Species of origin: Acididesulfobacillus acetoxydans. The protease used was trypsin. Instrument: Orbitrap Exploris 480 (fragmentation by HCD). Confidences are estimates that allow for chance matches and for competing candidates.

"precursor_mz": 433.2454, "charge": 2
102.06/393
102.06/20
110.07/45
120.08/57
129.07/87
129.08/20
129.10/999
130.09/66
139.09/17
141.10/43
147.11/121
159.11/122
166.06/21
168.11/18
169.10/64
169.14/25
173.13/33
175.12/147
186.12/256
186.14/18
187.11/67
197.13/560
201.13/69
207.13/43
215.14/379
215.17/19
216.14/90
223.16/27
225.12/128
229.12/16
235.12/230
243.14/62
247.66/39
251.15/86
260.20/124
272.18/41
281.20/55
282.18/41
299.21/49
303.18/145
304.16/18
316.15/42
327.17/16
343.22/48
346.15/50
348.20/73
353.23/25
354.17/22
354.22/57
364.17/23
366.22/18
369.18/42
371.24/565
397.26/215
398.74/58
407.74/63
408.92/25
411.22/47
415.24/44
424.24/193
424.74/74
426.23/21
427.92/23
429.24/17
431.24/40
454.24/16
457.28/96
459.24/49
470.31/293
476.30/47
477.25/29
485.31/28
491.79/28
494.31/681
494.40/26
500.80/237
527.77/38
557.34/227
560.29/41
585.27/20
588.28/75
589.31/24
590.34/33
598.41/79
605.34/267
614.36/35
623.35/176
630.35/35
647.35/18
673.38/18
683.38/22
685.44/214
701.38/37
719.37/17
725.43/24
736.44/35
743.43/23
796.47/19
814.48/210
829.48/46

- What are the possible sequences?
  - EIEPHLK (secure)

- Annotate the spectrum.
  * 147.11 = y1
* 260.20 = y2
* 397.26 = y3
* 494.31 = y4
* 247.66 = y4^2
* 623.35 = y5
* 736.44 = y6
* 243.14 = b2
* 719.37 = b6
* 129.10 = y1-H2O
* 130.09 = y1-NH3
* 476.30 = y4-H2O
* 605.34 = y5-H2O
* 303.18 = y5-H2O^2
* 225.12 = b2-H2O
* 354.17 = b3-H2O
* 588.28 = b5-H2O
* 102.06 = a1
* 215.14 = a2
* 424.24 = parent-H2O^2
* 424.74 = parent-NH3^2
* 346.15 = internal EPH-H2O
* 348.20 = internal PHL
* 364.17 = internal EPH
* 477.25 = internal IEPH
* 110.07 = immonium H